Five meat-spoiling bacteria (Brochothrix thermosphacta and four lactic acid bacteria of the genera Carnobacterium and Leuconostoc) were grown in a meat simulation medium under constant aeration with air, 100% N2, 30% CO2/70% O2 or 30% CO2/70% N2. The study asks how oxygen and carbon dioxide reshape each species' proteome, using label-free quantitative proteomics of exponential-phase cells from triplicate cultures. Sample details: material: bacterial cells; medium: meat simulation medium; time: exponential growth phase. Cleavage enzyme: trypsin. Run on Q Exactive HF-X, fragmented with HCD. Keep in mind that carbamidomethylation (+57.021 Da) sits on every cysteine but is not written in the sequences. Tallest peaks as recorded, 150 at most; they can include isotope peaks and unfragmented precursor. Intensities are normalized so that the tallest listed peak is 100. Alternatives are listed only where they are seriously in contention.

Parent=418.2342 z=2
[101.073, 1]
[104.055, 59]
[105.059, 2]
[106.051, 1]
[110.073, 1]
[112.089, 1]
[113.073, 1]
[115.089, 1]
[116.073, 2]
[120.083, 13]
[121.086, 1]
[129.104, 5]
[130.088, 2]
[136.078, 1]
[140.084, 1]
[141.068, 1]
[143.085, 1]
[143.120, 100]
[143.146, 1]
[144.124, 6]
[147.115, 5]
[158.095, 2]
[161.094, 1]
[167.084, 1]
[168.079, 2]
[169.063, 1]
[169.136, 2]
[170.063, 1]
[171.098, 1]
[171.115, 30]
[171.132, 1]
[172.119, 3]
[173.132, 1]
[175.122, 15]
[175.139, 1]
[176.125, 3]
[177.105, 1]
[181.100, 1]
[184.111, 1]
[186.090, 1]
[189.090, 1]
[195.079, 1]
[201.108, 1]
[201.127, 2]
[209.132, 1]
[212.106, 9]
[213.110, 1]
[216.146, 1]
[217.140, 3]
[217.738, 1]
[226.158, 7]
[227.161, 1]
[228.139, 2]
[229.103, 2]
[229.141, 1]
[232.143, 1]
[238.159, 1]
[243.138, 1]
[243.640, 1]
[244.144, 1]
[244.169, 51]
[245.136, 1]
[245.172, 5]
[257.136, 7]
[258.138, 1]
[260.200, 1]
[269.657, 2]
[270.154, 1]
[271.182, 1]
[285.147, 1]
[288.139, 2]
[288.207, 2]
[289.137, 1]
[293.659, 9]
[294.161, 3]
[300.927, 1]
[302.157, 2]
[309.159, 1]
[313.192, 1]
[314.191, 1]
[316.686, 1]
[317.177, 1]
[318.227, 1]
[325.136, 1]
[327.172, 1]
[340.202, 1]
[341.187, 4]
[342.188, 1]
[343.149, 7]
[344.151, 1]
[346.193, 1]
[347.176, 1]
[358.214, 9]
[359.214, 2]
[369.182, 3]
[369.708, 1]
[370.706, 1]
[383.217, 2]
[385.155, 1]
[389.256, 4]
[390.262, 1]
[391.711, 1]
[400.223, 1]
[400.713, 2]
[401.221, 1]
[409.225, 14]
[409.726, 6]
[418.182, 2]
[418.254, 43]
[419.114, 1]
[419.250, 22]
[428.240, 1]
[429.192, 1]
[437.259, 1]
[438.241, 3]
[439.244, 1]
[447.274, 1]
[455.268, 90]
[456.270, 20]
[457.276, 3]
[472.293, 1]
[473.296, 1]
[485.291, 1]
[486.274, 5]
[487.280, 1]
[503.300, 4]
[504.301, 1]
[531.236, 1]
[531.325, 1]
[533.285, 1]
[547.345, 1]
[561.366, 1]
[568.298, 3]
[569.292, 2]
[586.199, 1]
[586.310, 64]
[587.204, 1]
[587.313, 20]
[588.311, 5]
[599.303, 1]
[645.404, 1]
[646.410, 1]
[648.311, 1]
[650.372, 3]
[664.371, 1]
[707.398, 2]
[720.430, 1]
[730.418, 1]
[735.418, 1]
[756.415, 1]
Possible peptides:
- QGFNTLR	strong
Elemental formula: C36H58N12O11
Cleavages seen: 6 of 6
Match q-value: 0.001
Organism: Brochothrix thermosphacta
Precursor neutral mass: 834.454 Da
Order taken from the database: none
Fragment assignments:
  175.122 y(1)
  288.207 y(2)
  389.256 y(3)
  503.300 y(4)
  650.372 y(5)
  707.398 y(6)
  186.090 b(2)
  271.182 y(2)-NH3
  485.291 y(4)-H2O
  486.274 y(4)-NH3
  316.686 y(5)-H2O²⁺
  317.177 y(5)-NH3²⁺
  168.079 b(2)-H2O
  169.063 b(2)-NH3
  429.192 b(4)-H2O
  101.073 a(1)
  158.095 a(2)
  409.225 parent-H2O²⁺
  112.089 immonium R-NH3
  120.083 immonium F
  121.086 immonium F isotope
  176.125 y(1) isotope
  390.262 y(3) isotope
  409.726 parent-H2O²⁺ isotope
  487.280 y(4)-NH3 isotope
  504.301 y(4) isotope